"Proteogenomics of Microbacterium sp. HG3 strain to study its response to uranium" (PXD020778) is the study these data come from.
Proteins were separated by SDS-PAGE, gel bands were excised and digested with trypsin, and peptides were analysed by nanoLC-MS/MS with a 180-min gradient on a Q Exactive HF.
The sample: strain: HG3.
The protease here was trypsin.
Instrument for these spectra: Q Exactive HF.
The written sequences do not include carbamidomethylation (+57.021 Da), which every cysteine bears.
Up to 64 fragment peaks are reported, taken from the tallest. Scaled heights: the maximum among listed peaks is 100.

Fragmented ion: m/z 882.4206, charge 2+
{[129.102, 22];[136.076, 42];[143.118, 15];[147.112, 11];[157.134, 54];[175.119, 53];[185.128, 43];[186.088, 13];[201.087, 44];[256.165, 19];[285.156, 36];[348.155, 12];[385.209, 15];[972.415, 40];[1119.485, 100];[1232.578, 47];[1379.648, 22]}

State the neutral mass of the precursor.
The expression (m/z − 1.00728) × 2 evaluates to 1762.827 Da.

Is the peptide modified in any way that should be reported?
The answer is no.

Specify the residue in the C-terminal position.
Arginine (R).

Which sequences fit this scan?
{"ALAEFLFDDEHAMVR": 0.90}

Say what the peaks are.
y9 at 1119.49 | a2 at 157.13 | y1 at 175.12 | y10 at 1232.58 | AE internal at 201.09 | b2 at 185.13 | y8 at 972.42 | y11 at 1379.65 | b3 at 256.17 | b4 at 385.21 | AEF internal at 348.16

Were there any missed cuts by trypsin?
No site was missed.

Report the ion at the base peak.
The ion observed at m/z 1119.485 is y9. It represents the last 9 residues (FDDEHAMVR), charge 1+.

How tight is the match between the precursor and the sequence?
The calculated m/z comes out at 882.4247, for an error of -4.7 ppm.